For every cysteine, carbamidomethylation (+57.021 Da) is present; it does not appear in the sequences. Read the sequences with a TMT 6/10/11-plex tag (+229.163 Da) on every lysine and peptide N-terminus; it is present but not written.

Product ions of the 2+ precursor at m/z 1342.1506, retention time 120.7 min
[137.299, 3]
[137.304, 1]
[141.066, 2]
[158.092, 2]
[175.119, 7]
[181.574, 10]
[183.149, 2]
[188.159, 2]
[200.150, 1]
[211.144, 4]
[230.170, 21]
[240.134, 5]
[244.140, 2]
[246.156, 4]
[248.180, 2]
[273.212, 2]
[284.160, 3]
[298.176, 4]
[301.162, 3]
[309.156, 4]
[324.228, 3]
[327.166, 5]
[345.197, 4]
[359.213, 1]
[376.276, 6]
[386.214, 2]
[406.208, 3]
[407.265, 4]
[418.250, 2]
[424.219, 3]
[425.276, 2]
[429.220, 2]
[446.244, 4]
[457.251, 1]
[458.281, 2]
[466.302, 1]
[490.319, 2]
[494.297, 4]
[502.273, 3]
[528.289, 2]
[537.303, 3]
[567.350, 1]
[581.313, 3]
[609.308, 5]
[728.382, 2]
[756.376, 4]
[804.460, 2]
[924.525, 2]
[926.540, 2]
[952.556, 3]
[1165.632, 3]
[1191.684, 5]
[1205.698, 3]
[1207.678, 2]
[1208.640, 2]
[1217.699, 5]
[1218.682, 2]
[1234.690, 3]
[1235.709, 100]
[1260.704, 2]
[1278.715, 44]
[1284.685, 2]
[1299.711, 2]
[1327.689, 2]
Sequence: DTYFLSSEECITAGDFQNK
Conf.: good
Alternatives: -
Modifications: only the fixed ones
Chemical formula: C112[13C]8H181N25[15N]2O40S
Share of listed intensity explained: 15%
Backbone bonds with an ion: 6 of 18
Species: Mus musculus
Observed mass: 2682.287 Da
Order taken from the database: L5-Q17
Fragment annotation: 230.170: cleaved tag, 345.197: b1, 376.276: y1, 418.250: a2, 446.244: b2, 490.319: y2, 581.313: a3, 609.308: b3, 728.382: a4, 756.376: b4

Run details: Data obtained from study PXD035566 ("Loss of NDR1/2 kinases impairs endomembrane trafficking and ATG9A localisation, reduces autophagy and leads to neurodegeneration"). Taxon: Mus musculus. Experimental condition: strain: C57BL/6J background; material: hippocampus; time: postnatal day 20; extract: total proteome (phospho-enrichment flow-through), high-pH reversed-phase fraction; tmt mix: 5 control and 5 Ndr1/2 double knockout hippocampi; fraction: high-pH fraction 4. Digested with trypsin. Fragmentation by HCD; spectra measured on Orbitrap Eclipse.